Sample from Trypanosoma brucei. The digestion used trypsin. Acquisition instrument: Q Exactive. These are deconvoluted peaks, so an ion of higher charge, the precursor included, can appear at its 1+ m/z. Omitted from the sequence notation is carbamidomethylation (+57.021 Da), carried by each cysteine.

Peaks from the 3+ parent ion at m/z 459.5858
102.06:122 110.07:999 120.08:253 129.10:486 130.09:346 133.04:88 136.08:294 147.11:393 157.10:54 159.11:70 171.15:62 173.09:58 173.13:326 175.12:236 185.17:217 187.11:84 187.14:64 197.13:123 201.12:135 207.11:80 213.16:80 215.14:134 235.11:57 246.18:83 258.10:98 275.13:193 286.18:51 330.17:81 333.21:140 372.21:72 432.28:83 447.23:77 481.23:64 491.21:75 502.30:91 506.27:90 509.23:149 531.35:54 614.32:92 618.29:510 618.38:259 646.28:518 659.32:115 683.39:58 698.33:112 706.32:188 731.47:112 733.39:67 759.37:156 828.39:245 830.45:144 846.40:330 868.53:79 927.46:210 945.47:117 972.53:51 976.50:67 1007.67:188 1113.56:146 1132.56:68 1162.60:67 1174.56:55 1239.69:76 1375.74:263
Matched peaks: 147.11 (y1) | 246.18 (y2) | 333.21 (y3) | 432.28 (y4) | 531.35 (y5) | 618.38 (y6) | 731.47 (y7) | 868.53 (y8) | 1239.69 (y11) | 275.13 (b2) | 509.23 (b4) | 646.28 (b5) | 759.37 (b6) | 846.40 (b7) | 945.47 (b8) | 129.10 (y1-H2O) | 130.09 (y1-NH3) | 491.21 (b4-H2O) | 828.39 (b7-H2O) | 927.46 (b8-H2O) | 1113.56 (b10-H2O) | 481.23 (a4) | 618.29 (a5) | 159.11 (SV-CO internal) | 173.13 (LS-CO internal) | 187.11 (SV internal) | 201.12 (LS internal) | 207.11 (SF-CO internal) | 235.11 (SF internal) | 286.18 (SVV internal) | 110.07 (imm(H)) | 120.08 (imm(F))
Sequences that fit:
* HHSFHLSVVSVK (firm)
Modified residues: none
Theoretical neutral mass: 1375.7361 Da
Intensity explained: 66%
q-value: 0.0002
Observed mass: 1375.736 Da
Order not fixed by the main ion series: S3-F4